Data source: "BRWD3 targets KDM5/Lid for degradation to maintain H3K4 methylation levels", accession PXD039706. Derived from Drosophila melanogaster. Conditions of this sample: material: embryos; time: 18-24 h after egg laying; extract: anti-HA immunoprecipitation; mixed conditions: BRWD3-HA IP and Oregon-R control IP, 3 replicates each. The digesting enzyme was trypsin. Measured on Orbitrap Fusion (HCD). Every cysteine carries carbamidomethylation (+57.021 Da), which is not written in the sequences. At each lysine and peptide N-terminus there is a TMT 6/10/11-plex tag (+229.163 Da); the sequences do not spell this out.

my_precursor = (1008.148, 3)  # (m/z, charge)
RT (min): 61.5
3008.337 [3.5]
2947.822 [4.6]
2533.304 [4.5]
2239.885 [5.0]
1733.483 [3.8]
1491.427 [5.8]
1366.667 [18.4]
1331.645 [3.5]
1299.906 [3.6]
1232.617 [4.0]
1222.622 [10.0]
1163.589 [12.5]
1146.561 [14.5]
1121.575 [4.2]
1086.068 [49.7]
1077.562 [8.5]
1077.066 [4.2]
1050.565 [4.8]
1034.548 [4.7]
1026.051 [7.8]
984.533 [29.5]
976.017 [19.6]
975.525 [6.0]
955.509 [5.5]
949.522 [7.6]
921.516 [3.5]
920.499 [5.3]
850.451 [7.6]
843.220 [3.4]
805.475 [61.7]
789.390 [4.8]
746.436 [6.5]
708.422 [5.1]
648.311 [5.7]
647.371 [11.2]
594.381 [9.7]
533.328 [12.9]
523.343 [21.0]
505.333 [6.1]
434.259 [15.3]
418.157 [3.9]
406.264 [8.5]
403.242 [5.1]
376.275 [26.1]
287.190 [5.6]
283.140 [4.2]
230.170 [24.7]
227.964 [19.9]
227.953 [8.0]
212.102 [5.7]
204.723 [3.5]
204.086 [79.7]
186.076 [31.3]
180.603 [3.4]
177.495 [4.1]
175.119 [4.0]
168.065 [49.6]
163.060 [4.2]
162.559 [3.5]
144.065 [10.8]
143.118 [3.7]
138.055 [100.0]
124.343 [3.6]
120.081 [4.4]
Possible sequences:
#1 GFVN[Glycan:HexNAc2Hex4]VTSNDPNAFK 90%
Molecular formula: C123[13C]8H206N22[15N]2O56 | Matched intensity: 76% | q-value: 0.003 | Source protein: 26-29kD-proteinase (CtsK1, Q9V3U6) | Position in protein: 442-455 | Organism: Drosophila melanogaster | Order taken from the database: none
What each peak is: 376.275 [y1 +K] | 523.343 [y2 +F] | 594.381 [y3 +A] | 708.422 [y4 +N] | 805.475 [y5 +P] | 403.242 [y5²⁺] | 920.499 [y6 +D] | 1034.548 [y7 +N] | 1121.575 [y8 +S] | 1222.622 [y9 +T] | 287.190 [b1 +G] | 434.259 [b2 +F] | 533.328 [b3 +V] | 647.371 [b4 +N] | 746.436 [b5 +V] | 1163.589 [b9] | 1146.561 [b9-NH3] | 406.264 [a2] | 505.333 [a3] | 138.055 [HexNAc fragment] | 144.065 [HexNAc fragment] | 168.065 [HexNAc-2H2O] | 186.076 [HexNAc-H2O] | 204.086 [HexNAc] | 984.533 [Y0²⁺] | 1086.068 [Y1²⁺] | 212.102 [int. PN] | 283.140 [int. PNA] | 418.157 [int. TSND] | 120.081 [immonium F] | 230.170 [tag ion]